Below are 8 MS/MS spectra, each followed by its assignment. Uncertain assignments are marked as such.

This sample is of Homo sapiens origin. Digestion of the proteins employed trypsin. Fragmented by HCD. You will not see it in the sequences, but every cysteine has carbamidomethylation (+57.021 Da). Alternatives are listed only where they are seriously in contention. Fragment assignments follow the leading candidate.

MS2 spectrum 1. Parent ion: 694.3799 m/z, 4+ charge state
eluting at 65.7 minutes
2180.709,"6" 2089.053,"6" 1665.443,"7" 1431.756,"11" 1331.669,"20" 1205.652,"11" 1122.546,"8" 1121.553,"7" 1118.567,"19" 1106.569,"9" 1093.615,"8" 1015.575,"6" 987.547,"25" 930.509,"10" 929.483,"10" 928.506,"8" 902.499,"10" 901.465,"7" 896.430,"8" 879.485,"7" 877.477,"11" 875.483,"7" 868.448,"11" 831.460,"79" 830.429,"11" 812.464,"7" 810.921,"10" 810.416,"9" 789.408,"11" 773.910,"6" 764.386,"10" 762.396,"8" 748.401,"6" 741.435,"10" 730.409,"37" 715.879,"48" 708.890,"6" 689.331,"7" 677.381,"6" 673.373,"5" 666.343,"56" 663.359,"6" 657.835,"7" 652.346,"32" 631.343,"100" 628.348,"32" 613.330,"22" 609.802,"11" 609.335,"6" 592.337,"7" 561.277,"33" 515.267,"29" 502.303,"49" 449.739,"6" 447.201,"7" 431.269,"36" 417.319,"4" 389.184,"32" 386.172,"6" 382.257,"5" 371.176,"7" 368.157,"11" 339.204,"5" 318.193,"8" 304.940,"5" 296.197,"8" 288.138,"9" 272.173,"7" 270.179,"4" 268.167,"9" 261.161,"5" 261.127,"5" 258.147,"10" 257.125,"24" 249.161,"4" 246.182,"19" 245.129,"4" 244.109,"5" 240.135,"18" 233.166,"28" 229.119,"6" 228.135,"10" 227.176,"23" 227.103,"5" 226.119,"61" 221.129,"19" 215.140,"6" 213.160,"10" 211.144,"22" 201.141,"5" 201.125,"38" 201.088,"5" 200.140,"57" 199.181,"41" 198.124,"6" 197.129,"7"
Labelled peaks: 246.182 y2 +VK | 431.269 y4 +GQ | 502.303 y5 +A | 631.343 y6 +E | 730.409 y7 +V | 831.460 y8 +T | 987.547 y10 +GV | 609.335 y12++ +VM | 227.176 b2 +IL | 613.330 y6-H2O | 199.181 a2 | 240.135 internal-GVT-H2O | 257.125 internal-AGQ | 258.147 internal-GVT | 288.138 internal-VMG | 339.204 internal-LPQ | 389.184 internal-PQY
Top hit: ILPQYIFNSRDPIVMGVTVEAGQVK [90%]
Error: +2.5 ppm
Intensity explained: 35%

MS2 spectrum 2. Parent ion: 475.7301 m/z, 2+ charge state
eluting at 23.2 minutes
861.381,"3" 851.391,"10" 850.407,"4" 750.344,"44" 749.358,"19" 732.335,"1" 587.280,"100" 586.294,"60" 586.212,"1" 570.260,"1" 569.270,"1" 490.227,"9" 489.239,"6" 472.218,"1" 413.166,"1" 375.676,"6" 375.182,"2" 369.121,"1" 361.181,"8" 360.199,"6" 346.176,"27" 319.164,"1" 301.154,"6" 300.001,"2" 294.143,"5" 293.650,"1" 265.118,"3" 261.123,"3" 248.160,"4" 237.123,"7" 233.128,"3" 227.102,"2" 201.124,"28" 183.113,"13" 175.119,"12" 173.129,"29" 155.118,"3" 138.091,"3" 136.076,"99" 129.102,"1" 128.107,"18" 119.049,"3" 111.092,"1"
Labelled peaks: 175.119 y1 +R | 361.181 y3 +AN(+0.98) | 490.227 y4 +E | 587.280 y5 +P | 294.143 y5++ | 750.344 y6 +Y | 375.676 y6++ | 851.391 y7 +T | 201.124 b2 +VT | 472.218 y4-H2O | 569.270 y5-H2O | 732.335 y6-H2O | 183.113 b2-H2O | 346.176 b3-H2O | 173.129 a2 | 227.102 internal-PE | 233.128 internal-YP-CO | 237.123 internal-TY-CO | 261.123 internal-YP | 265.118 internal-TY | 413.166 internal-PEAN(+0.98) | 136.076 imm Y
Top hit: VTYPEAN(+0.98)R [99%]
Error: -5.1 ppm
Intensity explained: 74%

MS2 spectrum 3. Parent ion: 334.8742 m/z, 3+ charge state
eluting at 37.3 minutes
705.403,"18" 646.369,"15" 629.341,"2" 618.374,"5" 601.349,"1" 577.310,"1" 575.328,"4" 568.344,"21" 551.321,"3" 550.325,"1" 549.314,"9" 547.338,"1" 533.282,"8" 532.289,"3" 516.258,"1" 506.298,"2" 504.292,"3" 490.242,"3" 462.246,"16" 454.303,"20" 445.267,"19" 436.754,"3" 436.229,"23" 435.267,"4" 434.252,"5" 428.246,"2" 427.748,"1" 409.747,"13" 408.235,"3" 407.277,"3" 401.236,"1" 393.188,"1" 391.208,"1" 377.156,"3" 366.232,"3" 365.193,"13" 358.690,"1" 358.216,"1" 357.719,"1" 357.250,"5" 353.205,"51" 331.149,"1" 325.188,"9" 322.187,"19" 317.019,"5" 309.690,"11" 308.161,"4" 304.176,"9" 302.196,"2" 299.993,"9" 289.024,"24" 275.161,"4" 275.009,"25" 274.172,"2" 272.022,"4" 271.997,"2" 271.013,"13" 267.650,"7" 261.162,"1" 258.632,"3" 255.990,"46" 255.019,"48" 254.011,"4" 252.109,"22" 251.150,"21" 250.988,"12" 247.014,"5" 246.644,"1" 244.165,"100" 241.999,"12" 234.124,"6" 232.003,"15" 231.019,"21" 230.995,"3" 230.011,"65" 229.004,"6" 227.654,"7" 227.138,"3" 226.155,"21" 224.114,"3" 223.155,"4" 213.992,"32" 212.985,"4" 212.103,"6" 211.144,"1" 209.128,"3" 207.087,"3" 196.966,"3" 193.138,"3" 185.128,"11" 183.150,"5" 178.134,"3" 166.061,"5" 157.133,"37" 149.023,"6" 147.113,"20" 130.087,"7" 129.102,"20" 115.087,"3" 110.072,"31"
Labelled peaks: 147.113 y1 +K | 244.165 y2 +P | 357.250 y3 +L | 454.303 y4 +P | 227.654 y4++ | 568.344 y5 +N | 705.403 y6 +H | 353.205 y6++ | 409.747 y7++ +L | 445.267 y8++ +A | 185.128 b2 +LA | 435.267 b4 +LH | 549.314 b5 +N | 275.161 b5++ | 646.369 b6 +P | 129.102 y1-H2O | 130.087 y1-NH3 | 226.155 y2-H2O | 227.138 y2-NH3 | 551.321 y5-NH3 | 401.236 y7-NH3++ | 436.754 y8-NH3++ | 532.289 b5-NH3 | 629.341 b6-NH3 | 157.133 a2 | 407.277 a4 | 618.374 a6 | 322.187 internal-ALH | 325.188 internal-NPL | 365.193 internal-LHN | 436.229 internal-ALHN | 462.246 internal-LHNP | 110.072 imm H
Top hit: LALHNPLPK [99%]
Error: -1.4 ppm
Intensity explained: 50%

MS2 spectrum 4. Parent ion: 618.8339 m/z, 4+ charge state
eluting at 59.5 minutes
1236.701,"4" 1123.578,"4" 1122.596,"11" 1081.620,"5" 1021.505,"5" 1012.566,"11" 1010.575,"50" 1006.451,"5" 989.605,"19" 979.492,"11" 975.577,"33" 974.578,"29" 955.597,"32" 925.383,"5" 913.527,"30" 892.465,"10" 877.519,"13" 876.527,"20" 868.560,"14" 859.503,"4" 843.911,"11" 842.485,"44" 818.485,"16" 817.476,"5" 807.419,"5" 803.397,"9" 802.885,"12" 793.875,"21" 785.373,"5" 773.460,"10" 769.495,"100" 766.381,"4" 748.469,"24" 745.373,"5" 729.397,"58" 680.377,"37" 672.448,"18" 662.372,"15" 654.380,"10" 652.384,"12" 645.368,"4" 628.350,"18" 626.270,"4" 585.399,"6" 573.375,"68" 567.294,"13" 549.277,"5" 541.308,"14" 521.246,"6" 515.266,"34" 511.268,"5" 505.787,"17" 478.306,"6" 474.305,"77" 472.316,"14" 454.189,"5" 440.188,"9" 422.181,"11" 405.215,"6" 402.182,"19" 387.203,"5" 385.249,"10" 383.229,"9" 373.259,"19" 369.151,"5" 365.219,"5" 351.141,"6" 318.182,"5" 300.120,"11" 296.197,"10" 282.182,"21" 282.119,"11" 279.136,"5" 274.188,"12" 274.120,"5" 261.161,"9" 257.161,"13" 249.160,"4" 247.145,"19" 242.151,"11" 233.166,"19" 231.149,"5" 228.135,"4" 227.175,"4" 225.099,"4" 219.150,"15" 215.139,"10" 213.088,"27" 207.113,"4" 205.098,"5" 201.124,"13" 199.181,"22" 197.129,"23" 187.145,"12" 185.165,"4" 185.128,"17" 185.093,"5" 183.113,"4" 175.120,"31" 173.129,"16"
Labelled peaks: 175.120 y1 +R | 274.188 y2 +V | 373.259 y3 +V | 474.305 y4 +T | 573.375 y5 +V | 672.448 y6 +V | 769.495 y7 +P | 385.249 y7++ | 868.560 y8 +V | 955.597 y9 +S | 478.306 y9++ | 1236.701 y12 +SGH | 654.380 y13++ +A | 567.294 b5 | 680.377 b6 +L | 892.465 b8 +PD | 979.492 b9 +S | 802.885 b15++ | 257.161 y2-NH3 | 645.368 y13-H2O++ | 549.277 b5-H2O | 662.372 b6-H2O | 793.875 b15-H2O++ | 843.911 b16-NH3++ | 652.384 a6 | 282.119 internal-SGH | 296.197 internal-VPV | 300.120 internal-PDS | 369.151 internal-SGHS | 383.229 internal-SVPV | 402.182 internal-WASG | 405.215 internal-FGSL
Top hit: KFFGSLPDSWASGHSVPVVTVVR [99%]
Error: +4.2 ppm
Intensity explained: 42%

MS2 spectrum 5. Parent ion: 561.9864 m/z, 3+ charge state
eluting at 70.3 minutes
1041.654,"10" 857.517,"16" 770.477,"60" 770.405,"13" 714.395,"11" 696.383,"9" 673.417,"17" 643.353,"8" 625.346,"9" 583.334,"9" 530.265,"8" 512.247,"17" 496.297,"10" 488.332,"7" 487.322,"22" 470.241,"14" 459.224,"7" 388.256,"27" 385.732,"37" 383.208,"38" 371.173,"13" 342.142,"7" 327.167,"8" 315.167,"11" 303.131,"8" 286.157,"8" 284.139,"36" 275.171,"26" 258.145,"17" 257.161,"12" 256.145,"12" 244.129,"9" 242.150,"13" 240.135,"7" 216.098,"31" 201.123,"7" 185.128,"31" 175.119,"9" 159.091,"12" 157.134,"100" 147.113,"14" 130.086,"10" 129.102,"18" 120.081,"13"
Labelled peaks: 147.113 y1 +K | 275.171 y2 +Q | 388.256 y3 +I | 487.322 y4 +V | 385.732 y6++ +PW | 185.128 b2 +AI | 129.102 y1-H2O | 130.086 y1-NH3 | 257.161 y2-H2O | 258.145 y2-NH3 | 157.134 a2 | 244.129 internal-SGV | 303.131 internal-SQS | 315.167 internal-SGVA | 371.173 internal-SPW | 383.208 internal-PWV | 470.241 internal-SPWV | 159.091 imm W
Top hit: AISQSGVALSPWVIQK [90%]
Error: +1.1 ppm
Intensity explained: 53%

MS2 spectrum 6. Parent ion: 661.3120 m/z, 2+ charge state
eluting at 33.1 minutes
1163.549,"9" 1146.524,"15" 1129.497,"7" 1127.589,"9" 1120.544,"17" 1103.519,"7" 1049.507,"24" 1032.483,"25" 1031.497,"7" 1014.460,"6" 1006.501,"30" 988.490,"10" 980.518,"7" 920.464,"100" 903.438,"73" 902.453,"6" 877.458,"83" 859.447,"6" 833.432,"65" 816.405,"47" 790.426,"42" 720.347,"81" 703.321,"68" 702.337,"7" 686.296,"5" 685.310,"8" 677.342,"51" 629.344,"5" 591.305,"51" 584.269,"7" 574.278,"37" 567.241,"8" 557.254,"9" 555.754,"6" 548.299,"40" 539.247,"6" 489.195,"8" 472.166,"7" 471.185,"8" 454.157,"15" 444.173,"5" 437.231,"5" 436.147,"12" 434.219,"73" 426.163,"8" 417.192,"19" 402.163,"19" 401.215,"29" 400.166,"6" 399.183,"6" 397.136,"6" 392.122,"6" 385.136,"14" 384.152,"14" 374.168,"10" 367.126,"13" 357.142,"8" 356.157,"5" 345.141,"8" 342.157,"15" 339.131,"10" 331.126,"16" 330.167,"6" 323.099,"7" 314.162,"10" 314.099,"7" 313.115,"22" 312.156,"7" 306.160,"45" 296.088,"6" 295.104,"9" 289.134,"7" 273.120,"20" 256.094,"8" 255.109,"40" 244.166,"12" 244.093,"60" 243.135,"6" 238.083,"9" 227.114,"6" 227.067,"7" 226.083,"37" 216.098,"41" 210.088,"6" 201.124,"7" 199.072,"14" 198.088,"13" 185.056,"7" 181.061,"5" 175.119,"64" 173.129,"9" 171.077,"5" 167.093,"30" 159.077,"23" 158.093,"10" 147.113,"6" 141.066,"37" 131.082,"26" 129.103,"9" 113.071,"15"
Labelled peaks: 175.119 y1 +R | 306.160 y2 +M | 591.305 y4 +RQ(+0.98) | 720.347 y5 +E | 833.432 y6 +L | 920.464 y7 +S | 1049.507 y8 +E | 1163.549 y9 +N | 159.077 b2 +GT | 273.120 b3 +N | 402.163 b4 +E | 489.195 b5 +S | 158.093 y1-NH3 | 289.134 y2-NH3 | 417.192 y3-H2O | 574.278 y4-NH3 | 702.337 y5-H2O | 703.321 y5-NH3 | 816.405 y6-NH3 | 902.453 y7-H2O | 903.438 y7-NH3 | 1031.497 y8-H2O | 1032.483 y8-NH3 | 1146.524 y9-NH3 | 141.066 b2-H2O | 255.109 b3-H2O | 256.094 b3-NH3 | 384.152 b4-H2O | 385.136 b4-NH3 | 471.185 b5-H2O | 472.166 b5-NH3 | 584.269 b6-H2O | 1129.497 b10-H2O | 131.082 a2 | 374.168 a4 | 173.129 internal-SL-CO | 198.088 internal-TN-H2O | 201.124 internal-SL | 216.098 internal-TN | 226.083 internal-NE-H2O | 243.135 internal-LE | 244.093 internal-NE | 312.156 internal-ESL-H2O | 313.115 internal-NES-H2O | 330.167 internal-ESL | 331.126 internal-NES | 345.141 internal-TNE
Top hit: GTNESLERQ(+0.98)MR [60%]; alternatively GTNESLER(+0.98)QMR [35%]

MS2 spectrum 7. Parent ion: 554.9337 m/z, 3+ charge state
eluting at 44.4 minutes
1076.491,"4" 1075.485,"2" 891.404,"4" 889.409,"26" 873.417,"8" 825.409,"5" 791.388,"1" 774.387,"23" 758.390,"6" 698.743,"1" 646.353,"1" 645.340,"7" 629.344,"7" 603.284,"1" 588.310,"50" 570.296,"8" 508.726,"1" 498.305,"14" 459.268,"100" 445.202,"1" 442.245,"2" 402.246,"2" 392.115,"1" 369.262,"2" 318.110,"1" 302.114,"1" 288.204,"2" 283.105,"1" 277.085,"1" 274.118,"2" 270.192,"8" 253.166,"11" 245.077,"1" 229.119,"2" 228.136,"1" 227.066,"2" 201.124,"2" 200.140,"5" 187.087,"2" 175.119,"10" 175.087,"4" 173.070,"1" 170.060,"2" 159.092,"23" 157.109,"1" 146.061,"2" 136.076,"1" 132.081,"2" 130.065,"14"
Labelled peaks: 175.119 y1 +R | 288.204 y2 +L | 402.246 y3 +N | 459.268 y4 +G | 588.310 y5 +E | 270.192 b2 +LR | 369.262 b3 +V | 498.305 b4 +E | 645.340 b5 +M(+15.99) | 774.387 b6 +E | 889.409 b7 +D | 445.202 b7++ | 1075.485 b8 +W | 157.109 y1-H2O | 442.245 y4-NH3 | 570.296 y5-H2O | 253.166 b2-NH3 | 825.409 b7-CH4SO | 200.140 internal-NL-CO | 201.124 internal-VE-CO | 227.066 internal-ED-H2O | 228.136 internal-NL | 229.119 internal-VE | 245.077 internal-ED | 274.118 internal-DW-CO | 277.085 internal-EM(+15.99) | 302.114 internal-DW | 392.115 internal-M(+15.99)ED | 159.092 imm W
Top hit: LRVEM(+15.99)EDWEGNLR [99%]
Error: -2.3 ppm
Intensity explained: 83%

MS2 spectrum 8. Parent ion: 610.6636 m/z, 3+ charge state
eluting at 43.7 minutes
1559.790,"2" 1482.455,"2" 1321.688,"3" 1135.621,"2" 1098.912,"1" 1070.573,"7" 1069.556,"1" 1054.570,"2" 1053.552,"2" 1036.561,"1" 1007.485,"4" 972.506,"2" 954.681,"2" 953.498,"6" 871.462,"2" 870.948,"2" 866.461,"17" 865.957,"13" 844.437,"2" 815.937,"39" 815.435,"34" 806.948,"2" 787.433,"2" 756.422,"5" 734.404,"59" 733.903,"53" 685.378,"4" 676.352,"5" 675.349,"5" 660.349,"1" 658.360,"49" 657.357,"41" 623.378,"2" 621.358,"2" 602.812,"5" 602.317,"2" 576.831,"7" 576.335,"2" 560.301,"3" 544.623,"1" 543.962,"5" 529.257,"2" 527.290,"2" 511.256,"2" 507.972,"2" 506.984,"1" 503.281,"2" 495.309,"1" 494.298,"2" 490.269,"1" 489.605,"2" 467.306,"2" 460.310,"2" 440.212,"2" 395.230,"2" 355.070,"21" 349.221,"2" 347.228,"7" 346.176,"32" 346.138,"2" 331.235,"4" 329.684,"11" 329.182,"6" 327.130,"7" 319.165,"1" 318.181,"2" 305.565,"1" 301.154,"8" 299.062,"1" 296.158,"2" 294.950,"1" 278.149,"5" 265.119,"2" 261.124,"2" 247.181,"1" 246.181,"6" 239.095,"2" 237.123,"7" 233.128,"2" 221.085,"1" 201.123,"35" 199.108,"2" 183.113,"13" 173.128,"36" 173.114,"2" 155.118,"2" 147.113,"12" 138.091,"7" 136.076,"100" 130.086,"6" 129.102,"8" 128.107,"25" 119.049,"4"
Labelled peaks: 147.113 y1 +K | 246.181 y2 +V | 347.228 y3 +T | 460.310 y4 +L | 623.378 y5 +Y | 685.378 y11++ | 733.903 y12++ +P | 489.605 y12+++ | 815.435 y13++ +Y | 543.962 y13+++ | 865.957 y14++ +T | 201.123 b2 +VT | 129.102 y1-H2O | 130.086 y1-NH3 | 576.335 y9-H2O++ | 183.113 b2-H2O | 346.176 b3-H2O | 173.128 a2 | 233.128 internal-YP-CO | 237.123 internal-TY-CO | 261.124 internal-YP | 265.119 internal-TY | 136.076 imm Y | 734.404 y12++ 13C | 815.937 y13++ 13C | 866.461 y14++ 13C
Top hit: VTYPEANRIYYLTVK [99%]
Error: -1.8 ppm
Intensity explained: 62%